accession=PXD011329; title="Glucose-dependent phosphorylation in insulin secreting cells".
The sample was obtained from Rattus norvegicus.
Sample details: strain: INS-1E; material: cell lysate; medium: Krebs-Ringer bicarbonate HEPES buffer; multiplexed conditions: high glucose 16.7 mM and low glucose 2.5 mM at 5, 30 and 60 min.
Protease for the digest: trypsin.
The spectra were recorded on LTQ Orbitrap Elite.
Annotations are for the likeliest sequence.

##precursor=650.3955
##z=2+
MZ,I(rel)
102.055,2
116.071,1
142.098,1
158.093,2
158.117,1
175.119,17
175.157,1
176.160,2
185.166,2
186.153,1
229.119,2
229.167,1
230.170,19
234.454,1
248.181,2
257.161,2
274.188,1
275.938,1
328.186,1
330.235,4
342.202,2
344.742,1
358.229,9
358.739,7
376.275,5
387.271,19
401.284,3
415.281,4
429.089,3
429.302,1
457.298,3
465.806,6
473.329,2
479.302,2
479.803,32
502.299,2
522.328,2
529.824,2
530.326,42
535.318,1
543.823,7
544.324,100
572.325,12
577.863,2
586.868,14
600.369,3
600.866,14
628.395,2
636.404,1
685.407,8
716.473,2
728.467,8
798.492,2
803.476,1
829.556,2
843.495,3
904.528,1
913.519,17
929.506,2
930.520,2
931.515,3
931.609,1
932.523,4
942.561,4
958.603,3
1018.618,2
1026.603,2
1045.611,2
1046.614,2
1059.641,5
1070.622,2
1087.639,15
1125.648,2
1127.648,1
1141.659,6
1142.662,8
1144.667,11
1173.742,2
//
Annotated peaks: y1-NH3 = 158.093, y1 = 175.119, internal-DL = 229.119, whole tag = 230.170, y2-NH3 = 257.161, y2 = 274.188, internal-VDL = 328.186, a1 = 330.235, internal-DLI = 342.202, b1 = 358.229, y3 = 387.271, a2 = 429.302, b2 = 457.298, y4 = 502.299, a3 = 544.324, b3 = 572.325, b4 = 685.407, y6 = 728.467, b5 = 798.492, y7 = 843.495, b6 = 913.519, y8 = 942.561, b7 = 1026.603
Match: (tmt)-QVDLIDLVR (99%)
Chemical formula: C55[13C]4H103N14[15N]O17
Monoisotopic mass: 1298.7761 Da
Precursor error: +0.3 ppm
Backbone bonds with an ion: 8 of 8
Order taken from the database: none